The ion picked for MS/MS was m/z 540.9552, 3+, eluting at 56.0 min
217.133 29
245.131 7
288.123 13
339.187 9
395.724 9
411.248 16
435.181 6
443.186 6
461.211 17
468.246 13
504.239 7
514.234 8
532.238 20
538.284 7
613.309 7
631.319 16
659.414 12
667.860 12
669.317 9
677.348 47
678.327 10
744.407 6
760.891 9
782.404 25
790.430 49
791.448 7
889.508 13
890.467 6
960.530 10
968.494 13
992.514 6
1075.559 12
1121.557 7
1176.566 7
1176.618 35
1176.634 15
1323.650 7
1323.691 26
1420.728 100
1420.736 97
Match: SLPFTDAVIHEVHR (0.99)
PTMs: none
Chemical formula: C73H113N21O21
Calculated monoisotopic mass: 1619.8420 Da
Cleavages seen: 9 of 13
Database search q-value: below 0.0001
Measured neutral mass: 1619.844 Da
Assignments: internal PF-CO at 217.133 | internal PF at 245.131 | y6++ at 395.724 | y3 at 411.248 | internal PFTDA at 532.238 | y9++ at 538.284 | y5 at 677.348 | y6 at 790.430 | y7 at 889.508 | y8 at 960.530 | y9 at 1075.559 | y10 at 1176.618 | y11 at 1323.691 | y12 at 1420.736

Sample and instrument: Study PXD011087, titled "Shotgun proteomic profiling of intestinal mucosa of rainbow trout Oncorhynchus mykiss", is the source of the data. The sample material stems from Oncorhynchus mykiss. Conditions of this sample: material: posterior intestinal mucosa; treatment: Yersinia ruckeri biotype 1 (CSF007-82) bath exposure; time: 3 days post exposure; extract: FASP tryptic digest. The digest was prepared with trypsin. The instrument was TripleTOF 5600.